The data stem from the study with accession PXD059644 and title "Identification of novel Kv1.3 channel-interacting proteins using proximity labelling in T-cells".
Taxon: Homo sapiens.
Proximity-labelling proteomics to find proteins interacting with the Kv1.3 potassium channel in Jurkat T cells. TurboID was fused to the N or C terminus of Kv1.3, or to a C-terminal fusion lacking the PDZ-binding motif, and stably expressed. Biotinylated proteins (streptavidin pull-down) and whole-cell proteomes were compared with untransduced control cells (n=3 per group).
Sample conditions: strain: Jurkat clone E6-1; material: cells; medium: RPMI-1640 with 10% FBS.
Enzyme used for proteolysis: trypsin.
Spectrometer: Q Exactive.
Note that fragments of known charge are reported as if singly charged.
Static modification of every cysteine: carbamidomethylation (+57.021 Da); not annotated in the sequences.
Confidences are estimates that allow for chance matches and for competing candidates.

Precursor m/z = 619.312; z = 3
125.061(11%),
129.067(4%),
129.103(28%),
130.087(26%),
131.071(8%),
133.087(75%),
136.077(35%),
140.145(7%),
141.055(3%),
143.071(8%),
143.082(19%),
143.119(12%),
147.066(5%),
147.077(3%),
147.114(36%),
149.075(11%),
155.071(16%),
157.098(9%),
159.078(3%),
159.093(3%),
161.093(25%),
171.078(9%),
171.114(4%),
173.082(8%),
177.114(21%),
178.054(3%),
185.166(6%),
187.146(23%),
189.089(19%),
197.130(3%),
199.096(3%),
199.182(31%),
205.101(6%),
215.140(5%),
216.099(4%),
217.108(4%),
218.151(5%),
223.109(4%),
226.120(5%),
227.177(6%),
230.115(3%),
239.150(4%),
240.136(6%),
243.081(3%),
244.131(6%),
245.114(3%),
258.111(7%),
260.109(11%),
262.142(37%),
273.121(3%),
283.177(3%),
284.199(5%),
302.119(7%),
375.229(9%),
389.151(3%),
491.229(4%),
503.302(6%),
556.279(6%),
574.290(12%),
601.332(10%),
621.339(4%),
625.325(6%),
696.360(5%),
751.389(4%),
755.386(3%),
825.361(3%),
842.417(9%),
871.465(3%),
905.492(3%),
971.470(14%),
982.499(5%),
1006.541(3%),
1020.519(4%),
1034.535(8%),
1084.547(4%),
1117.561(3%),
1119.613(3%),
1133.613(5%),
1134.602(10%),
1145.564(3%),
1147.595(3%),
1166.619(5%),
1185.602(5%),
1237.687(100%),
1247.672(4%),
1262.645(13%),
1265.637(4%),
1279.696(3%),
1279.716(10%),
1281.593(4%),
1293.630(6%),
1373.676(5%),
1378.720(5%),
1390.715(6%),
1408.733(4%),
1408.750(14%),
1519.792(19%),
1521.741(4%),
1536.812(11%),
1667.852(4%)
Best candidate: STMQELNSRLASYLDK
Reliability: 0.99
Alternatives: none
Elemental formula: C78H130N22O28S
Calculated monoisotopic mass: 1854.9146 Da
Backbone bonds with an ion: 10 of 15
Organism: Homo sapiens
Precursor neutral mass: 1854.914 Da
Fragment ions:
262.142  y2
147.114  y1
136.077  imm Y
129.103  y1-18
130.087  y1-17
161.093  a2
189.089  b2
1519.792  y13-17
1408.750  y12
1536.812  y13
1279.716  y11
171.078  b2-18
375.229  y3
302.119  b3-18
244.131  y2-18
625.325  y5
696.360  y6
1166.619  y10
1667.852  y14
389.151  MQE internal
245.114  y2-17